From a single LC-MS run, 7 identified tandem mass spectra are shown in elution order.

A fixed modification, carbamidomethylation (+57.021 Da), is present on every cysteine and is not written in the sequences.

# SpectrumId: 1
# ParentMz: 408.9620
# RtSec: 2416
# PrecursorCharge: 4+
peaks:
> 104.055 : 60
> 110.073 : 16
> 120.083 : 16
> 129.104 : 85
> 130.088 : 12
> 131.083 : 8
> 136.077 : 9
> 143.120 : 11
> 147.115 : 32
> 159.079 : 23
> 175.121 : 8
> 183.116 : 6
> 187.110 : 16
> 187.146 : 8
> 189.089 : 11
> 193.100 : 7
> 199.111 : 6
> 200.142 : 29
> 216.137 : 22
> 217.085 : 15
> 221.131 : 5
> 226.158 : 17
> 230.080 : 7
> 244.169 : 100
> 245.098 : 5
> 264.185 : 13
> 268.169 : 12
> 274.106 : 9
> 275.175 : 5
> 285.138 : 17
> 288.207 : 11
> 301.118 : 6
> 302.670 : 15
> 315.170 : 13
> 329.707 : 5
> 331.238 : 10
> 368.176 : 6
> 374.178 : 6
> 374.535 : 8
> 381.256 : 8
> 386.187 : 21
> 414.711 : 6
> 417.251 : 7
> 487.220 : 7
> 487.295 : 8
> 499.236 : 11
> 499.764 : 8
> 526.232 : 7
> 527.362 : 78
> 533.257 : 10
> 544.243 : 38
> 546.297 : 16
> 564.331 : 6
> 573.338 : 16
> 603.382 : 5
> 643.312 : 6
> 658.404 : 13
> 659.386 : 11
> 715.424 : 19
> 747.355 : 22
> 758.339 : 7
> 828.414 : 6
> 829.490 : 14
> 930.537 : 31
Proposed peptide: TFHFVDVGGDAKDPK
Certainty: 0.90
Protein: Pitrilysin family protein (RAK27_06500, A0AAW9K7N5); Observed mass: 1631.819 Da
Assigned peaks: [(110.073, "imm H"), (120.083, "imm F"), (129.104, "y(1)-H2O"), (130.088, "y(1)-NH3"), (147.115, "y(1)"), (221.131, "a(2)"), (226.158, "y(2)-H2O"), (230.080, "internal GGD"), (244.169, "y(2)"), (301.118, "internal GGDA"), (315.170, "internal DAK"), (368.176, "b(3)-H2O"), (374.178, "b(6)²⁺"), (386.187, "b(3)"), (414.711, "b(7)-H2O²⁺"), (487.295, "y(4)"), (499.236, "internal HFVD"), (533.257, "b(4)"), (747.355, "b(6)"), (828.414, "b(7)-H2O")]
Likely interfering peptide: TGMPVALK (2+), giving b(2) 159.079, y(3) 331.238, y(5) 527.362, y(6) 658.404, y(7) 715.424

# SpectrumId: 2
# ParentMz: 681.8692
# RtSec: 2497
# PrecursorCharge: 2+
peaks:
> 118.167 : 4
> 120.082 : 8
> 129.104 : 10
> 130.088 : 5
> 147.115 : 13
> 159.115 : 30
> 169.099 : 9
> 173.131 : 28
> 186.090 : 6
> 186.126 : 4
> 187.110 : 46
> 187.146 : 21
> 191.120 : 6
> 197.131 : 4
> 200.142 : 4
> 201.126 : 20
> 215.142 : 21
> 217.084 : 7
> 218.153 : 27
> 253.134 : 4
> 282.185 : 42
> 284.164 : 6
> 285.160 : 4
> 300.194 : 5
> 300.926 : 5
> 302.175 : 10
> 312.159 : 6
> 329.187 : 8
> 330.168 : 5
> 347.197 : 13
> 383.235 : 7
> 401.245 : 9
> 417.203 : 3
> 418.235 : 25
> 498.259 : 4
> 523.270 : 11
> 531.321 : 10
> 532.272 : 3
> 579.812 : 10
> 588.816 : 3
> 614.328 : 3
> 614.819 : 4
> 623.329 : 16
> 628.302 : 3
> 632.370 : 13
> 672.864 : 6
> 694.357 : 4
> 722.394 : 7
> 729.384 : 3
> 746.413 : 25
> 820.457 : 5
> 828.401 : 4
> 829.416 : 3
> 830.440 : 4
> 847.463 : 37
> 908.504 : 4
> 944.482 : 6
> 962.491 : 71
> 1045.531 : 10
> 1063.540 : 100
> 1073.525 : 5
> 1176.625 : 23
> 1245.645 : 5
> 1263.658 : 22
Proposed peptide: VSLTDTNTLAEAK
Certainty: 0.99
Protein: Cysteine desulfurase family protein (RAK27_16265, A0AAW9JX89); Observed mass: 1361.724 Da
Assigned peaks: [(129.104, "y(1)-H2O"), (130.088, "y(1)-NH3"), (147.115, "y(1)"), (159.115, "a(2)"), (169.099, "b(2)-H2O"), (187.110, "b(2)"), (187.146, "internal LT-CO"), (197.131, "internal LT-H2O"), (200.142, "y(2)-H2O"), (201.126, "y(2)-NH3"), (215.142, "internal LT"), (217.084, "internal TD"), (218.153, "y(2)"), (282.185, "b(3)-H2O"), (284.164, "internal SLT-H2O"), (300.194, "b(3)"), (302.175, "internal SLT"), (329.187, "y(3)-H2O"), (330.168, "y(3)-NH3"), (347.197, "y(3)"), (383.235, "b(4)-H2O"), (401.245, "b(4)"), (417.203, "internal SLTD"), (418.235, "y(4)"), (498.259, "b(5)-H2O"), (523.270, "y(10)-H2O²⁺"), (531.321, "y(5)"), (532.272, "y(10)²⁺"), (579.812, "y(11)-H2O²⁺"), (588.816, "y(11)²⁺"), (623.329, "y(12)-H2O²⁺"), (632.370, "y(6)"), (672.864, "prec-H2O²⁺"), (729.384, "y(7)-NH3"), (746.413, "y(7)"), (830.440, "y(8)-NH3"), (847.463, "y(8)"), (944.482, "y(9)-H2O"), (962.491, "y(9)"), (1045.531, "y(10)-H2O"), (1063.540, "y(10)"), (1176.625, "y(11)"), (1245.645, "y(12)-H2O"), (1263.658, "y(12)")]

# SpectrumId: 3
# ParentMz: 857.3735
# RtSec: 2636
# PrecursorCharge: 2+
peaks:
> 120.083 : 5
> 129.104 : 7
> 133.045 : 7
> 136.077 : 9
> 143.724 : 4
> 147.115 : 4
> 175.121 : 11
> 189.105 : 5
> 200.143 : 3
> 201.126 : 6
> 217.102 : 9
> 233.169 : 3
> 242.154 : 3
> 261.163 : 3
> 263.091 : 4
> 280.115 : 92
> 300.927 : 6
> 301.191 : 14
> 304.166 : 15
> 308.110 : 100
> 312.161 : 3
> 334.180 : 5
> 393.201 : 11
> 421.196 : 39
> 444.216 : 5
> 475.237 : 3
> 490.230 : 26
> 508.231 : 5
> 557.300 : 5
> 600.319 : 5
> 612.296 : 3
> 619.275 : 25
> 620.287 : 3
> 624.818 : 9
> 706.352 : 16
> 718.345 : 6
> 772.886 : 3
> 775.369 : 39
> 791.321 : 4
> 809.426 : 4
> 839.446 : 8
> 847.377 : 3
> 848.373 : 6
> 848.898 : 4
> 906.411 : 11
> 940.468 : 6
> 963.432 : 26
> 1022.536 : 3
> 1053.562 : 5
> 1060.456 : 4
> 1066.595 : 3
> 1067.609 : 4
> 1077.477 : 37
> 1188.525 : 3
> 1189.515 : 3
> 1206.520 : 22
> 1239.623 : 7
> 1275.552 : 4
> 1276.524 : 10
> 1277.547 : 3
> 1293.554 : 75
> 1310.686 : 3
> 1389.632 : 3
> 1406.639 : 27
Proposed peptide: CFISENGMGVEGEER
Certainty: 0.99
Protein: Glycoside hydrolase family 1 protein (RAK27_00820, A0AAW9JNN0); Observed mass: 1712.732 Da
Assigned peaks: [(120.083, "imm F"), (133.045, "a(1)"), (175.121, "y(1)"), (201.126, "internal IS"), (233.169, "internal FI-CO"), (261.163, "internal FI"), (280.115, "a(2)"), (304.166, "y(2)"), (308.110, "b(2)"), (393.201, "a(3)"), (421.196, "b(3)"), (444.216, "internal ISEN"), (490.230, "y(4)"), (508.231, "b(4)"), (619.275, "y(5)"), (718.345, "y(6)"), (775.369, "y(7)"), (848.373, "prec-H2O²⁺"), (906.411, "y(8)"), (963.432, "y(9)"), (1060.456, "y(10)-NH3"), (1077.477, "y(10)"), (1206.520, "y(11)"), (1275.552, "y(12)-H2O"), (1276.524, "y(12)-NH3"), (1293.554, "y(12)"), (1406.639, "y(13)")]
Likely interfering peptide: GLYAAGELTGGLHGENR (2+), giving b(3) 334.180, y(5) 612.296, y(9) 940.468, y(10) 1053.562, y(12) 1239.623

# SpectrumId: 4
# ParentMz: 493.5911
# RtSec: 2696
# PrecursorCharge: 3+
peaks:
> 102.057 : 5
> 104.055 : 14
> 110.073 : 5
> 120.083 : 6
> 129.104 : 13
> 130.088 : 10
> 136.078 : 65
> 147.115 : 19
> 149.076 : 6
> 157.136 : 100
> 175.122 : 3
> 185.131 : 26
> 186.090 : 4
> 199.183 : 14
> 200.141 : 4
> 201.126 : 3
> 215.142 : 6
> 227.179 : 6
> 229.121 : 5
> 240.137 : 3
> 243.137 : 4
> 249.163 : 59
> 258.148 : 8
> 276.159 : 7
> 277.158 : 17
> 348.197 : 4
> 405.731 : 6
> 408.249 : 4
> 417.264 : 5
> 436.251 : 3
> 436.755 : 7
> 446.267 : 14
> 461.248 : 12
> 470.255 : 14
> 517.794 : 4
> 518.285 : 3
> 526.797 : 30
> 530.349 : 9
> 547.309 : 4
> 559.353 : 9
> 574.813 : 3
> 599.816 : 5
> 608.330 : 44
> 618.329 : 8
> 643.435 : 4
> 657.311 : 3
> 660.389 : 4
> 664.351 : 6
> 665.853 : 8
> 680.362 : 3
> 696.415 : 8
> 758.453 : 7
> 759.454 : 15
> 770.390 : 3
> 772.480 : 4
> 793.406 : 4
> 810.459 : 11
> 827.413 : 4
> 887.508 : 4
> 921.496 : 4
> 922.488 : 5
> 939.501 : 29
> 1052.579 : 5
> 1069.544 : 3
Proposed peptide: MQANFDEIINRK
Certainty: 0.90
Protein: cysteine-S-conjugate beta-lyase (RAK27_00025, A0AAW9JKG3); Observed mass: 1477.751 Da
Assigned peaks: [(102.057, "imm E"), (104.055, "imm M"), (120.083, "imm F"), (129.104, "y(1)-H2O"), (130.088, "y(1)-NH3"), (147.115, "y(1)"), (417.264, "y(3)"), (517.794, "y(8)²⁺"), (530.349, "y(4)"), (574.813, "y(9)²⁺"), (643.435, "y(5)"), (665.853, "y(11)-NH3²⁺"), (772.480, "y(6)"), (887.508, "y(7)")]

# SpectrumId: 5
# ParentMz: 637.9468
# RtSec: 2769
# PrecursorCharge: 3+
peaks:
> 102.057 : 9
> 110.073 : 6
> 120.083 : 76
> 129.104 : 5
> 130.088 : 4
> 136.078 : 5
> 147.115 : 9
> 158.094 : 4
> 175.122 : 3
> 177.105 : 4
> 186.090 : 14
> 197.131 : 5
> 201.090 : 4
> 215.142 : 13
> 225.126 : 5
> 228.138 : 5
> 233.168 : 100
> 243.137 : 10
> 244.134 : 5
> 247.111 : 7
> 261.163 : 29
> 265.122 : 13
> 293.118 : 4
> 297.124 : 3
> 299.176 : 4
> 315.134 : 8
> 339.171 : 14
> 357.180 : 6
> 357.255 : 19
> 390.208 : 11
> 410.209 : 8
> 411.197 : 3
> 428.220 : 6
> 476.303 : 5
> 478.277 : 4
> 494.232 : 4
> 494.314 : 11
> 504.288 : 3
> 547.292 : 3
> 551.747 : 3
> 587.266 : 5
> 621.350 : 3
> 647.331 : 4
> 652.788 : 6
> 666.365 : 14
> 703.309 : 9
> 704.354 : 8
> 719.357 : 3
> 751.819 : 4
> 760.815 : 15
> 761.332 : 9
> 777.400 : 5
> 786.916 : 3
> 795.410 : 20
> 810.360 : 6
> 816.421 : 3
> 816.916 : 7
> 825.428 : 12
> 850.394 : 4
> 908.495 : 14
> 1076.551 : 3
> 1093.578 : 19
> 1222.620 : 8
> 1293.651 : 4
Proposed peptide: EYVDTMADHMQETWR
Certainty: 0.99
Protein: Methionine--tRNA ligase (metG, A0AAW9JS14); Observed mass: 1910.819 Da
Assigned peaks: [(102.057, "a(1)"), (110.073, "imm H"), (136.078, "imm Y"), (158.094, "y(1)-NH3"), (175.122, "y(1)"), (265.122, "a(2)"), (293.118, "b(2)"), (494.232, "y(7)²⁺"), (551.747, "y(8)²⁺"), (587.266, "y(9)²⁺"), (652.788, "y(10)²⁺"), (703.309, "y(11)²⁺"), (719.357, "y(5)"), (751.819, "y(12)-H2O²⁺"), (810.360, "y(13)²⁺"), (850.394, "y(6)")]
Likely interfering peptide: FIELNAEGQIEGDHPIK (3+), giving y(1) 147.115, b(2) 261.163, y(3) 357.255, b(3) 390.208, y(4) 494.314, y(6) 666.365, y(7) 795.410, y(8) 908.495, y(10) 1093.578, y(11) 1222.620, y(12) 1293.651

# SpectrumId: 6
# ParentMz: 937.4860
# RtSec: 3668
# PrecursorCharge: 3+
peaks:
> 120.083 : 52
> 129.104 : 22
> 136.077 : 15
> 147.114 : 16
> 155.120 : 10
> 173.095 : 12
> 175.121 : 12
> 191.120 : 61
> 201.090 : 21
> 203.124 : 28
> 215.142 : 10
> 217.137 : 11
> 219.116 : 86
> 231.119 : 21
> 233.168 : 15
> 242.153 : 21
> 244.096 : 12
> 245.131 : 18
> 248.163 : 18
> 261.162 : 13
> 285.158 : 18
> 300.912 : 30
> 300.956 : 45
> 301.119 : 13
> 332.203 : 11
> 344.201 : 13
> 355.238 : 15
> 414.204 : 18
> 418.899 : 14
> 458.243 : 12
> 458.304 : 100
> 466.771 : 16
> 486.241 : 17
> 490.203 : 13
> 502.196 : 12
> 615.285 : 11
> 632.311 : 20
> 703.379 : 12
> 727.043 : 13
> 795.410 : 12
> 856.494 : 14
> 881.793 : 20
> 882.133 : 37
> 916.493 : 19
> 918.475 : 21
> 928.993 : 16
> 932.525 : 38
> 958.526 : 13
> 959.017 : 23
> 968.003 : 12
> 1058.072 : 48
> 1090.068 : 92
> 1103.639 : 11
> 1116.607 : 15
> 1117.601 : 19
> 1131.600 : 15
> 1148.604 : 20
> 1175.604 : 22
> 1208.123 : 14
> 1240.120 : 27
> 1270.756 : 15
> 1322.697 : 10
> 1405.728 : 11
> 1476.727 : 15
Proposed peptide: AFIGNEPFVVM[Oxidation]LGDDIM[Oxidation]EDKVPLTK
Certainty: 0.90
Protein: UTP--glucose-1-phosphate uridylyltransferase (galU, A0AAW9JYN3); Observed mass: 2809.436 Da
Assigned peaks: [(120.083, "imm F"), (129.104, "y(1)-H2O"), (147.114, "y(1)"), (191.120, "a(2)"), (219.116, "b(2)"), (248.163, "y(2)"), (285.158, "internal IGN"), (301.119, "internal GNE"), (332.203, "b(3)"), (344.201, "internal PFV"), (414.204, "internal IGNE"), (458.304, "y(4)"), (486.241, "b(5)-NH3"), (615.285, "b(6)-NH3"), (632.311, "b(6)"), (795.410, "y(14)²⁺"), (918.475, "y(16)²⁺"), (968.003, "y(17)²⁺"), (1058.072, "y(19)-CH4SO²⁺"), (1090.068, "y(19)²⁺"), (1208.123, "y(22)-CH4SO²⁺"), (1240.120, "y(22)²⁺"), (1405.728, "prec²⁺"), (1476.727, "y(13)")]

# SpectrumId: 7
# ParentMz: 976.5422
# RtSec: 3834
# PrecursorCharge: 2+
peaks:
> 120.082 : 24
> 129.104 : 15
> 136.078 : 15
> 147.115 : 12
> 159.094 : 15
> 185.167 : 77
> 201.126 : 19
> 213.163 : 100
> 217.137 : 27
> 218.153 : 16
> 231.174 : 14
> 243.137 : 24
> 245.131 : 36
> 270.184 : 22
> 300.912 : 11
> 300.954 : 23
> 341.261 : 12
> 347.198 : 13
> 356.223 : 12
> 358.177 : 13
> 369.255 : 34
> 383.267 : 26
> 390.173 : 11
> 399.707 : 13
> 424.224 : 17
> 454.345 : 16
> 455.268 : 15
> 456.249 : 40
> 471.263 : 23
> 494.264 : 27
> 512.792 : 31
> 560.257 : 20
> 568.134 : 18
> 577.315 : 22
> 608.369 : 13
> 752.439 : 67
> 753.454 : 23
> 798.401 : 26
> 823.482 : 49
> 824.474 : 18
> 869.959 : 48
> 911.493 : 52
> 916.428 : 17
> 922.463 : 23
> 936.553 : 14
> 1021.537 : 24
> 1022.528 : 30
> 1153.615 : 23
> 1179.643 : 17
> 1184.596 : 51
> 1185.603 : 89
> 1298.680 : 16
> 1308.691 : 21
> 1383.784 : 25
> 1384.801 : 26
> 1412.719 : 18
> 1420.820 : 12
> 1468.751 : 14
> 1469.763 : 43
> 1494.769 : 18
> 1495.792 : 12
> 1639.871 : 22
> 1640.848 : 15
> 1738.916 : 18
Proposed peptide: IVTGLGNIYVDEALFEAK
Certainty: 0.90
Protein: Formamidopyrimidine-DNA glycosylase (mutM, A0A7Z8CY35); Observed mass: 1951.070 Da
Assigned peaks: [(120.082, "imm F"), (129.104, "y(1)-H2O"), (136.078, "imm Y"), (147.115, "y(1)"), (185.167, "a(2)"), (201.126, "y(2)-NH3"), (213.163, "b(2)"), (218.153, "y(2)"), (347.198, "y(3)"), (494.264, "y(4)"), (922.463, "y(8)"), (1021.537, "y(9)"), (1184.596, "y(10)"), (1468.751, "y(13)")]

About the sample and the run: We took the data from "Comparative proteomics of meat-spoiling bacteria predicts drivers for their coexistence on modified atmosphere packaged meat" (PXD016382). Sample conditions: material: bacterial cells; medium: meat simulation medium; time: exponential growth phase. Proteins were cut into peptides with trypsin. The measurements used Q Exactive HF-X as the mass spectrometer and HCD for fragmentation.